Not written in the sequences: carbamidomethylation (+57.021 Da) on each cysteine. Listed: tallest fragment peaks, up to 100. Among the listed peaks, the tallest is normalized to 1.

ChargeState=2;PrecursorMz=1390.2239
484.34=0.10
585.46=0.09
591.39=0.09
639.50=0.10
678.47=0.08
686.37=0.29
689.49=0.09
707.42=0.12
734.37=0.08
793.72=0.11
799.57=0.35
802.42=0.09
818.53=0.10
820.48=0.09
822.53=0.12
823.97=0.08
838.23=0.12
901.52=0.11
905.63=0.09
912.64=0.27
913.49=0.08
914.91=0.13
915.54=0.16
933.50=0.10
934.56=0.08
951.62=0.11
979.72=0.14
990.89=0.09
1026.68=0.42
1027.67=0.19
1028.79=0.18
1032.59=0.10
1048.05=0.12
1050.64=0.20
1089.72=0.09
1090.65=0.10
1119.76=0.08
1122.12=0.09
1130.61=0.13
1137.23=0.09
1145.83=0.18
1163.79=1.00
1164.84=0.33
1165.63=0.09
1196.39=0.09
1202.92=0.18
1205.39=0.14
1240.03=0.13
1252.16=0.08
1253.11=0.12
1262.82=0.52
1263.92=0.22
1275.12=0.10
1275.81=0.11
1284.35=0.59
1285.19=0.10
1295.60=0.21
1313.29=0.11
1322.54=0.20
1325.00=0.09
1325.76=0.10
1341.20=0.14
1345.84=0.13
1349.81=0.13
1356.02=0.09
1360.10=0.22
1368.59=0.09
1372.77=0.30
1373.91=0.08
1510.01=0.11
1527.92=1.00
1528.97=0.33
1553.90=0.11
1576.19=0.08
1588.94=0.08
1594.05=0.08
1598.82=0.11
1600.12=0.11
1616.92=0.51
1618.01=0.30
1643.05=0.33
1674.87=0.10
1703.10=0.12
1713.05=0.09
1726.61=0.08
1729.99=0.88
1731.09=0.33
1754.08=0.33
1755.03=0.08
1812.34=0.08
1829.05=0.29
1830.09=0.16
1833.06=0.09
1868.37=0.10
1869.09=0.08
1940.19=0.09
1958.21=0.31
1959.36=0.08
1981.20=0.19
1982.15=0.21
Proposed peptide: VLYMTVDEVSDEK[Label:13C(6)15N(2)]VHNIITTLSEK[Label:13C(6)15N(2)]
Confidence: 99%
Calculated mass: 2778.4332 Da
Protein: Phosphoribosylformylglycinamidine synthase subunit PurS (purS, A0A8G2HZG4)
Residues: 42-65
Protein's organism: Staphylococcus aureus
Assigned peaks:
- 1527.92: y13
- 1163.79: y10
- 1729.99: y15
- 1284.35: y22^2
- 1262.82: y11
- 1616.92: b14
- 1026.68: y9
- 799.57: y7
- 1164.84: y10 iso1
- 1528.97: y13 iso1
- 1754.08: b15
- 1731.09: y15 iso1
- 1643.05: y14
- 1958.21: y17
- 1618.01: b14 iso1
- 686.37: y6
- 1829.05: y16
- 912.64: y8
- 1263.92: y11 iso1
- 1982.15: b17 iso1
- 1050.64: b9
- 1027.67: y9 iso1
- 1981.20: b17
- 1202.92: y21^2
- 1830.09: y16 iso1
- 979.72: y17^2
- 707.42: b6
- 822.53: b7
- 1598.82: b14-H2O
- 951.62: b8
- 1032.59: b9-H2O
- 933.50: b8-H2O
- 484.34: y4
- 689.49: b6-H2O
- 1713.05: y15-NH3
- 1137.23: y20^2
- 585.46: y5
- 913.49: y8 iso1
- 1588.94: a14
- 1959.36: y17 iso1
- 1755.03: b15 iso1

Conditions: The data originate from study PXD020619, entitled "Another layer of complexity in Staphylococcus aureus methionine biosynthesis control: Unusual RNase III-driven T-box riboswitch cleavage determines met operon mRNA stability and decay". The specimen is from Staphylococcus aureus subsp. aureus str. Newman. Protease for the digest: trypsin. Precursor fragmentation: CID. The fragment scans are low resolution (about ±0.5 m/z).